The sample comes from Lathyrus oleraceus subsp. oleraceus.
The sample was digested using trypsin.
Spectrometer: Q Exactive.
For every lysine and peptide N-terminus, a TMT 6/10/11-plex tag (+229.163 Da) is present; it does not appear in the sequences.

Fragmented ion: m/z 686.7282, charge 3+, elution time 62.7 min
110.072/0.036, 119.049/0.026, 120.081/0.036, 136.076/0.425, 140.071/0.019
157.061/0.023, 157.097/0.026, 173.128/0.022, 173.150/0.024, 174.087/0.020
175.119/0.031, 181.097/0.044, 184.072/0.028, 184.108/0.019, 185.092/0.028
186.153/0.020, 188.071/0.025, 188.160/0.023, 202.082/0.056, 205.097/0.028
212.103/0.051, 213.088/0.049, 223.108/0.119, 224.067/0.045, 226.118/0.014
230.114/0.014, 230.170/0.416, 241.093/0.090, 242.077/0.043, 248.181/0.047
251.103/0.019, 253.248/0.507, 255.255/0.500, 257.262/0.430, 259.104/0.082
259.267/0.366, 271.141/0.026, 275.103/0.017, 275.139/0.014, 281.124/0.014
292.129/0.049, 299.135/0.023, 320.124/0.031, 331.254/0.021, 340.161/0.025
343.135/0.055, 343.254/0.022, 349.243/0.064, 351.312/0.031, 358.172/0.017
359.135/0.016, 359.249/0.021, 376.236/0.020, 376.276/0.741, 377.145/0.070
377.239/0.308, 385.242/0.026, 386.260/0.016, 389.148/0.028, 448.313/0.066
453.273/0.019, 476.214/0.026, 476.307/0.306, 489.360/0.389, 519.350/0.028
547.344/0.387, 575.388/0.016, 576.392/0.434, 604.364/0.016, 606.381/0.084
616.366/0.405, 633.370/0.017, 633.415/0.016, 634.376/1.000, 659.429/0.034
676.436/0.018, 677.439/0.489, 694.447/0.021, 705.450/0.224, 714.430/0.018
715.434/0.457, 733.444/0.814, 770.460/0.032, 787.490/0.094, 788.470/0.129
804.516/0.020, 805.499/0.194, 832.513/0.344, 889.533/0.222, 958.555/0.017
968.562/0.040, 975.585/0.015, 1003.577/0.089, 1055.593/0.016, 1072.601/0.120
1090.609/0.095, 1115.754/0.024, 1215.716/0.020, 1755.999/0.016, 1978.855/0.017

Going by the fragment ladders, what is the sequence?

The precursor sits at m/z 686.7282 with charge 3+, so the neutral mass is 2057.163 Da.

Reading the y ions from the C-terminus, with water plus a proton (19.018) as the start:
y1 376.276: +357.258 = K(+229.16)
y2 489.360: +113.084 = L/I
y3 576.392: +87.032 = S
y4 677.439: +101.047 = T
y5 805.499: +128.060 = Q
y6 968.562: +163.063 = Y
y7 1055.593: +87.031 = S
From the final y ion to the full peptide (MH+): 1002.58 = an unassigned stretch

b ions read from the N-terminal end; the starting point is a proton (1.007):
b1 377.239: +376.232 = F with the terminal +229.16
b2 476.307: +99.068 = V
b3 547.344: +71.037 = A
b4 634.376: +87.032 = S
b5 733.444: +99.068 = V
b6 832.513: +99.069 = V
b7 889.533: +57.020 = G
b8 1003.577: +114.044 = N
b9 1090.609: +87.032 = S

Spectrum assigned to FVASVVGNSYQTSIK (calc. 2057.156 Da). Telling L from I takes more than these masses.

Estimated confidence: firm, 99%
Assigned peaks: 120.081: Imm-F, 136.076: Imm-Y, 157.097: internal-VG, 174.087: internal-NS-CO, 184.072: internal-NS-H2O, 202.082: internal-NS, 212.103: internal-QT-H2O, 223.108: internal-SY-CO, 230.114: internal-QT, 230.170: whole tag, 241.093: internal-GNS-H2O, 251.103: internal-SY, 259.104: internal-GNS, 271.141: internal-VGN, 292.129: internal-YQ, 349.243: a1, 358.172: internal-VGNS, 359.249: y1-NH3, 376.276: y1, 377.239: b1, 448.313: a2, 476.307: b2, 489.360: y2, 519.350: a3, 547.344: b3, 576.392: y3, 606.381: a4, 616.366: b4-H2O, 634.376: b4, 659.429: y4-H2O, 677.439: y4, 705.450: a5, 715.434: b5-H2O, 733.444: b5, 787.490: y5-H2O, 788.470: y5-NH3, 804.516: a6, 805.499: y5, 832.513: b6, 889.533: b7, 968.562: y6, 975.585: a8, 1003.577: b8, 1055.593: y7, 1072.601: b9-H2O, 1090.609: b9